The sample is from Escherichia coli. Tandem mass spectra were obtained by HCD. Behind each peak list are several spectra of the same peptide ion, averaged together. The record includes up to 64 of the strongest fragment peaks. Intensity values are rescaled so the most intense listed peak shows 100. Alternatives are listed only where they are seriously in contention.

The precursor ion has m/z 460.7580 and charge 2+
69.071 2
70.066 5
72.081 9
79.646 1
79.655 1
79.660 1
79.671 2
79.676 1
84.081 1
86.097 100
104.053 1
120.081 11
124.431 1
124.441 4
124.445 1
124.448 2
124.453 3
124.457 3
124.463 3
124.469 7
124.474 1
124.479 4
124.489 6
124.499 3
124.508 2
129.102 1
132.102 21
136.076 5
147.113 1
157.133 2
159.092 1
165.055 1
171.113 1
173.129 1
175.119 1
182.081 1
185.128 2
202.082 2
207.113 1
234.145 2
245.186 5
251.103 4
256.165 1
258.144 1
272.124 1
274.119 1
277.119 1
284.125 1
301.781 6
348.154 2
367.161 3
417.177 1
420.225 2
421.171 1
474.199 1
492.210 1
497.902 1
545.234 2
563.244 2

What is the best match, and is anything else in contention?
IGSFEAALL
Confidence: confident
Could also be: none found

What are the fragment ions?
{"y1": 132.102, "y2": 245.186, "b2": 171.113, "b3": 258.144, "int. AL-CO": 157.133, "int. AL": 185.128, "int. AAL": 256.165, "int. EAA": 272.124, "int. FE": 277.119, "int. FEA": 348.154, "int. GSFE": 421.171, "imm(L/I)": 86.097, "imm(F)": 120.081}